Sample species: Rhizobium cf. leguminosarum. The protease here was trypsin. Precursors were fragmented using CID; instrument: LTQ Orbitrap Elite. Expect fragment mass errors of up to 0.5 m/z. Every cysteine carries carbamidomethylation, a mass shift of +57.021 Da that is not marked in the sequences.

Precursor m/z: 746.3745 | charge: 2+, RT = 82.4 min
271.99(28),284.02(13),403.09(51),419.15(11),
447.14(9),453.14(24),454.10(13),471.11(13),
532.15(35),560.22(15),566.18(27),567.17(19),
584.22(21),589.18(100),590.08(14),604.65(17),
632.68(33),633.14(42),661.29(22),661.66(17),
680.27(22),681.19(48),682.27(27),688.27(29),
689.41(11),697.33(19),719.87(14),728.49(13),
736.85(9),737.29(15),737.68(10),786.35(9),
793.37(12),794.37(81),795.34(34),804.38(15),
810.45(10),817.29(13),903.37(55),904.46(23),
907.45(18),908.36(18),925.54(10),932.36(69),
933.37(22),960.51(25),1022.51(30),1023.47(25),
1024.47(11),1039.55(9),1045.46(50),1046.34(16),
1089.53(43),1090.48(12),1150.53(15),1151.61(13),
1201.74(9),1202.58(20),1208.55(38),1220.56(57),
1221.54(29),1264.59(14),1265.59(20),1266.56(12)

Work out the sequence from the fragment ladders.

Precursor neutral mass is 1490.734 Da (m/z 746.3745, charge state 2+).

y series | from C-terminus | start H2O + H+ (19.018):
y2 271.99: +252.97 = a gap (could be P + R, in either order)
y3 403.09: +131.10 = M
y4 532.15: +129.06 = E
y5 589.18: +57.03 = G
y6 688.27: +99.09 = V
y7 817.29: +129.02 = E
y8 932.36: +115.07 = D
y9 1045.46: +113.10 = L/I
y10 1208.55: +163.09 = Y
MH+ minus the last y ion: 283.19 = a gap (could be P + W, in either order)

The b-ion series, read from the N-terminus, with a start of 1.007 (one proton):
b(n) 284.02: +283.01 = a gap (could be P + W, in either order)
b(n) 447.14: +163.12 = Y
b(n) 560.22: +113.08 = L/I
b(n) 804.38: +244.16 = a gap (could be D + E, or F + P, or L/I + M, or M(+15.99) + P, in either order)
b(n) 903.37: +98.99 = V
b(n) 960.51: +57.14 = G
b(n) 1089.53: +129.02 = E
b(n) 1220.56: +131.03 = M
Last b ion to MH+ minus water: 253.17 = a gap (could be P + R, in either order)

Combined: <283.01>YLDEVGEM<252.97>. These steps give only the mass of each gap. L stands for leucine or isoleucine, which have the same mass.

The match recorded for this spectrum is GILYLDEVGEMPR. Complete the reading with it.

Gap 283.01 -> GIL (283.190)
Gap 252.97 -> PR (253.154)
The peptide's calculated mass is 1490.744 Da.

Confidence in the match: 0.90
Fragment assignments: 271.99 y2; 403.09 y3; 532.15 y4; 589.18 y5; 688.27 y6; 817.29 y7; 932.36 y8; 1045.46 y9; 1208.55 y10; 661.29 y11++; 284.02 b3; 447.14 b4; 560.22 b5; 804.38 b7; 903.37 b8; 960.51 b9; 1089.53 b10; 1220.56 b11; 786.35 b7-H2O; 1202.58 b11-H2O; 419.15 a4; 737.29 parent-H2O++; 590.08 y5 isotope; 689.41 y6 isotope; 904.46 b8 isotope; 933.37 y8 isotope; 1046.34 y9 isotope; 1090.48 b10 isotope; 1221.54 b11 isotope